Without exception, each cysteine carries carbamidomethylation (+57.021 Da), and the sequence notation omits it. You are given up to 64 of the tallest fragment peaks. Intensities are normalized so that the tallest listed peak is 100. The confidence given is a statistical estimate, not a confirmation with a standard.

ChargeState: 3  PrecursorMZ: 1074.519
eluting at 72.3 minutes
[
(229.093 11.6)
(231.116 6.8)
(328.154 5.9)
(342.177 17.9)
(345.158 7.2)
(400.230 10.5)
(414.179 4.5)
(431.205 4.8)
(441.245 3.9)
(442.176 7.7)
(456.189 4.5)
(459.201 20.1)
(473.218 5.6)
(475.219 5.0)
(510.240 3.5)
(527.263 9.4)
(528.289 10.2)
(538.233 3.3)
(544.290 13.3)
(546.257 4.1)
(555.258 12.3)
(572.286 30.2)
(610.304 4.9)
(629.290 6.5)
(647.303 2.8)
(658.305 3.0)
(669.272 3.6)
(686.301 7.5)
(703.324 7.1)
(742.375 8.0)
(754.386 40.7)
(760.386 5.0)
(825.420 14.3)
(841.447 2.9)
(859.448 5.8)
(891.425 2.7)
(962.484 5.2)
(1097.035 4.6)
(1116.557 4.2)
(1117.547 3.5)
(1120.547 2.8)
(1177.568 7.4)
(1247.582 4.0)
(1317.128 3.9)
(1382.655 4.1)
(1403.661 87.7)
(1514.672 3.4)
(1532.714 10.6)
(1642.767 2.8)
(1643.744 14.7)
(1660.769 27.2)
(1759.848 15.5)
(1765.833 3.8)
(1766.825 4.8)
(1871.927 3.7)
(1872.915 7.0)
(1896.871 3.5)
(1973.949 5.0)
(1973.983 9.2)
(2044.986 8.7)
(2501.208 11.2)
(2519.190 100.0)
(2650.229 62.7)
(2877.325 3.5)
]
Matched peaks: 229.093: int. NN; 231.116: b2; 342.177: int. NNI; 345.158: b3; 400.230: y3; 431.205: a4; 441.245: int. VNNI; 442.176: b4-NH3; 459.201: b4; 473.218: int. NNIM; 475.219: int. PTEF; 528.289: y5; 544.290: a5; 546.257: int. PTEFA; 555.258: b5-NH3; 572.286: b5; 647.303: int. PTEFAT; 686.301: b6-NH3; 703.324: b6; 754.386: y7; 825.420: y8; 962.484: y9; 1120.547: y11; 1177.568: y12; 1317.128: y25-NH3 2+; 1403.661: y14; 1532.714: y15; 1642.767: y16-H2O; 1643.744: y16-NH3; 1660.769: y16; 1759.848: y17; 1872.915: y18; 1973.983: y19; 2044.986: b18; 2501.208: y24-H2O; 2519.190: y24; 2650.229: y25
Peptide: MVNNIMPTEFATLVQEPEGGTHAPEGAPQR
How sure: 0.99
PTMs: none; Calculated mass: 3220.5281 Da; Intensity explained: 84%; Organism: Sordaria macrospora; Neutral mass: 3220.535 Da; Order not shown by the fragments: M1-V2, P7-A11, P17-E18, G20-T21, P24-E25, G26-A27, P28-R30

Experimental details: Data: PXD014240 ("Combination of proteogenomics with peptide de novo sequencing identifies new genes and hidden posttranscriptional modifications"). Taxon: Sordaria macrospora. Experimental condition: strain: R19027 (wild type); genotype: wild type; genome: PRJNA391581; material: mycelium; time: 7 days; medium: BMM liquid medium; method: trypsin digestion, pH 8. For digestion, trypsin was used.